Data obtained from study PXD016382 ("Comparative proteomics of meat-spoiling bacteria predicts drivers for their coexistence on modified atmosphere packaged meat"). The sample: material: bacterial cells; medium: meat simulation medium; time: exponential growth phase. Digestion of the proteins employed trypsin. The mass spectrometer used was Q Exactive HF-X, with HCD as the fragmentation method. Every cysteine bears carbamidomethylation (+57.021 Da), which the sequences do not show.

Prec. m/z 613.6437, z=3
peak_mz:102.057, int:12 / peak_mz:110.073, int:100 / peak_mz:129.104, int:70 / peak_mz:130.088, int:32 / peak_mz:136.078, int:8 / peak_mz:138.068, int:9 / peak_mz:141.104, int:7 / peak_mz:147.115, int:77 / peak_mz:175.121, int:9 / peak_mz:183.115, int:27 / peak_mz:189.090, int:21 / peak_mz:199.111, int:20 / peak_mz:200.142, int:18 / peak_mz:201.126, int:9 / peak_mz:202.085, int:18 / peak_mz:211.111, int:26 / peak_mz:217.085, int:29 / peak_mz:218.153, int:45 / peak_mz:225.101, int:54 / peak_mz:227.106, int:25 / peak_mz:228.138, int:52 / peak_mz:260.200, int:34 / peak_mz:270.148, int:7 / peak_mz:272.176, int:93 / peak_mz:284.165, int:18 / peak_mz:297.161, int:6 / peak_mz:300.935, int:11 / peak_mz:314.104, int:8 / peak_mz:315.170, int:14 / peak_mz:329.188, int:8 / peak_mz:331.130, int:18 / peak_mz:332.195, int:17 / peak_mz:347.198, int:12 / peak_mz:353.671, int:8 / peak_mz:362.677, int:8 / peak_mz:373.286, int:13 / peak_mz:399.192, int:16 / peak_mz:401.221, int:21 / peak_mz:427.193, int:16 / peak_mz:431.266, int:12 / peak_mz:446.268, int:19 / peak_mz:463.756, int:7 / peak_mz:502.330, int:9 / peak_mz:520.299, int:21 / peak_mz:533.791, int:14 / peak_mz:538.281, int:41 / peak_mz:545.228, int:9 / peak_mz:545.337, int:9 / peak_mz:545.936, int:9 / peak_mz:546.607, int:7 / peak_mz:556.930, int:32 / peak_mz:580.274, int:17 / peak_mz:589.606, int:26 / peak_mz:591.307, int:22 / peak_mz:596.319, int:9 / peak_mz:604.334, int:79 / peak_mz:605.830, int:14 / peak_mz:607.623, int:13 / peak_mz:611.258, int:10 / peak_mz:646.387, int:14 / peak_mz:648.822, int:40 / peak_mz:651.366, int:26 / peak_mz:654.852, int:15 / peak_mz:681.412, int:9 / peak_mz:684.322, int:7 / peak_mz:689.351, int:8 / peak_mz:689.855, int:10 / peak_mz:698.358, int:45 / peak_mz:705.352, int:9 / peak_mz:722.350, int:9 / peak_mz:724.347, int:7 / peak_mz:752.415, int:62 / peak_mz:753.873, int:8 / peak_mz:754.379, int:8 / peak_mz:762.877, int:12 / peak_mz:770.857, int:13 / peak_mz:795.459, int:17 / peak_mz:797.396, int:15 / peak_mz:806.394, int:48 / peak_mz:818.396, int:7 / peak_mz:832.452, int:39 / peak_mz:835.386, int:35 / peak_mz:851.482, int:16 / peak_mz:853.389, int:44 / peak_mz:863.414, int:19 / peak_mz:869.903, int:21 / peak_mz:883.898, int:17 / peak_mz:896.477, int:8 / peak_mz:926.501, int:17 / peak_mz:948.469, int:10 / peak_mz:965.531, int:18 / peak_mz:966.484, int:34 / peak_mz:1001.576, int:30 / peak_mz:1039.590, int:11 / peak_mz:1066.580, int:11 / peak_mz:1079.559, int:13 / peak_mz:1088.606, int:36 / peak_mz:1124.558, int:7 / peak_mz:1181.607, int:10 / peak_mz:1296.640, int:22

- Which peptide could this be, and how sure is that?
  INSEVDDTNVTLHEPR (0.99)

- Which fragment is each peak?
  * 175.121 = y1
* 272.176 = y2
* 401.221 = y3
* 538.281 = y4
* 651.366 = y5
* 752.415 = y6
* 851.482 = y7
* 965.531 = y8
* 1066.580 = y9
* 533.791 = y9++
* 1181.607 = y10
* 591.307 = y10++
* 1296.640 = y11
* 648.822 = y11++
* 698.358 = y12++
* 762.877 = y13++
* 806.394 = y14++
* 863.414 = y15++
* 228.138 = b2
* 315.170 = b3
* 689.351 = y12-H2O++
* 753.873 = y13-H2O++
* 797.396 = y14-H2O++
* 211.111 = b2-NH3
* 297.161 = b3-H2O
* 427.193 = b4-NH3
* 200.142 = a2
* 331.130 = internal-NSE
* 102.057 = imm. E
* 110.073 = imm. H
* 689.855 = y12-H2O++ isotope
* 754.379 = y13-H2O++ isotope
Likely also present: HSGNNTLEIIK (2+, m/z 613.34): y1 147.115, b2 225.101, y2 260.200, y3 373.286, y4 502.330, b6 611.258, b7 724.347, b8 853.389, b9 966.484, y9 1001.576, b10 1079.559, y10 1088.606